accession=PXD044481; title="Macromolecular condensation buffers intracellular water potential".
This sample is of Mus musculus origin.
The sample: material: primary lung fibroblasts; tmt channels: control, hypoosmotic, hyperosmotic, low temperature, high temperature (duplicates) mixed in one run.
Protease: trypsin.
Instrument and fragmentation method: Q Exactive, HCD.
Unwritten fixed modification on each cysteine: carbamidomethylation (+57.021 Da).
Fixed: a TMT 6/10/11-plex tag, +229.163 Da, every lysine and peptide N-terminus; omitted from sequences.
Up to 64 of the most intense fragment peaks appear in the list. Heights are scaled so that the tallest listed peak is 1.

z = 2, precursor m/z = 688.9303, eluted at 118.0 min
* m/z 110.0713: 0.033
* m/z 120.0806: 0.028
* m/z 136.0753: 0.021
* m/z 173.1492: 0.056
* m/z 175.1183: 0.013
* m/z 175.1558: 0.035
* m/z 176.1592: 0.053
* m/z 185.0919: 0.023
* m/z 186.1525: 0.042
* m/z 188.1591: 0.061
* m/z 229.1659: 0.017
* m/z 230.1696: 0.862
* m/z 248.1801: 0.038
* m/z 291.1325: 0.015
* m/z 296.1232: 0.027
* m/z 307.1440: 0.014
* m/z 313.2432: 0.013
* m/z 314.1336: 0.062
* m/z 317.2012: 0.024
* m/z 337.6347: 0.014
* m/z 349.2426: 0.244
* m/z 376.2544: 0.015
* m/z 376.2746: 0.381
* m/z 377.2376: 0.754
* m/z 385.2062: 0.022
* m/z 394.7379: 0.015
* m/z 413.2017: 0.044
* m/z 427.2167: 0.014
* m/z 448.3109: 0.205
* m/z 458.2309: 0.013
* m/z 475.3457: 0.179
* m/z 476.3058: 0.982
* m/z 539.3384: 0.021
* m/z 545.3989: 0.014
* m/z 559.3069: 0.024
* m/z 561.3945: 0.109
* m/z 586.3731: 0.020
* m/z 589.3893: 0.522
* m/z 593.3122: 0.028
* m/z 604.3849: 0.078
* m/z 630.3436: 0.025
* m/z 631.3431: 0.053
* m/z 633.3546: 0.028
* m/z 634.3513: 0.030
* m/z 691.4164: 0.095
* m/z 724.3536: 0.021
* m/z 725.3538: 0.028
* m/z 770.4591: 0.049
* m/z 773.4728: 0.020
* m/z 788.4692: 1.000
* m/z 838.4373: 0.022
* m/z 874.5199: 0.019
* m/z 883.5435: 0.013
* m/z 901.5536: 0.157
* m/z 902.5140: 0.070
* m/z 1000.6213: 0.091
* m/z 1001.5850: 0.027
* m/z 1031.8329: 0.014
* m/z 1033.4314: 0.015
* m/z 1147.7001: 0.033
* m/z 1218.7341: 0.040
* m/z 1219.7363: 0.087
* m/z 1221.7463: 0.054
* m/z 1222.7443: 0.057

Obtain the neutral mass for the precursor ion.
(m/z − 1.00728) × 2 = 1375.846 Da.

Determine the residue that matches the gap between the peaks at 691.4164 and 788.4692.
The spacing of 97.0528 matches proline (P), whose residue mass is 97.0528.

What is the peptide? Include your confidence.
FVIPSEVK
Estimated confidence: confident
Alternatives: none

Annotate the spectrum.
376.2746: y1; 475.3457: y2; 604.3849: y3; 691.4164: y4; 788.4692: y5; 394.7379: y5++; 901.5536: y6; 1000.6213: y7; 377.2376: b1; 476.3058: b2; 589.3893: b3; 773.4728: b5; 902.5140: b6; 1001.5850: b7; 586.3731: y3-H2O; 770.4591: y5-H2O; 883.5435: y6-H2O; 349.2426: a1; 448.3109: a2; 561.3945: a3; 874.5199: a6; 185.0919: internal PS; 296.1232: internal PSE-H2O; 314.1336: internal PSE; 413.2017: internal PSEV; 427.2167: internal IPSE; 120.0806: imm. F; 230.1696: whole tag